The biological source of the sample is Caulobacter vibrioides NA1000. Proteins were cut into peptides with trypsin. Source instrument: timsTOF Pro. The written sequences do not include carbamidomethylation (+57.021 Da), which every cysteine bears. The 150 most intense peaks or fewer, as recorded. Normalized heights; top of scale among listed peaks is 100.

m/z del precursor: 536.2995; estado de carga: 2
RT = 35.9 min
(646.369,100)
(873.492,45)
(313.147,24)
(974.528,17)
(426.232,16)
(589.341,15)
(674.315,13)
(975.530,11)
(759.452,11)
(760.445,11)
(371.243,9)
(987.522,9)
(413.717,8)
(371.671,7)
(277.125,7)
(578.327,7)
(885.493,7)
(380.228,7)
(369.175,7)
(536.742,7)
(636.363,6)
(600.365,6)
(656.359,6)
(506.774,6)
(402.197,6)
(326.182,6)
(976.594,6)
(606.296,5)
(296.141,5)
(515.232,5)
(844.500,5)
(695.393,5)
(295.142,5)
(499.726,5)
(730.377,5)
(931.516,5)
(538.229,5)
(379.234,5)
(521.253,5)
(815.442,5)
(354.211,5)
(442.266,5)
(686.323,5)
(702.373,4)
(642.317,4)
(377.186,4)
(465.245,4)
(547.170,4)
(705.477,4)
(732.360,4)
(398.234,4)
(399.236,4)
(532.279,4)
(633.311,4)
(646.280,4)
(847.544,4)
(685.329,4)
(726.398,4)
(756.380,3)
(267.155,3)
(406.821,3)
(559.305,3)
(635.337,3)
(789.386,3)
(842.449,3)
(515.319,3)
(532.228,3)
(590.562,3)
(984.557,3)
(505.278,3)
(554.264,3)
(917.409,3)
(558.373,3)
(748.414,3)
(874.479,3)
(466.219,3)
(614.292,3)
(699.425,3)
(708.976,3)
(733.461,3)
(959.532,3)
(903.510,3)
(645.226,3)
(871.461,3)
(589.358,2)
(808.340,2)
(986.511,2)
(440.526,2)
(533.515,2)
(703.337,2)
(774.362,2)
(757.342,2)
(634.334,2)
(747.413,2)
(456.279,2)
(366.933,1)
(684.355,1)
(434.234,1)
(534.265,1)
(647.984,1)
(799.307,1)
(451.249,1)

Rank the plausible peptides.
{"PTNIGFAPVR": "very strong"}

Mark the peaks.
295.14: b3-H2O | 313.15: b3 | 354.21: y3-NH3 | 371.24: y3 | 380.23: y7++ | 426.23: b4 | 465.25: b5-H2O | 466.22: b5-NH3 | 589.34: y5 | 646.37: y6 | 759.45: y7 | 873.49: y8 | 974.53: y9 | 975.53: y9 13C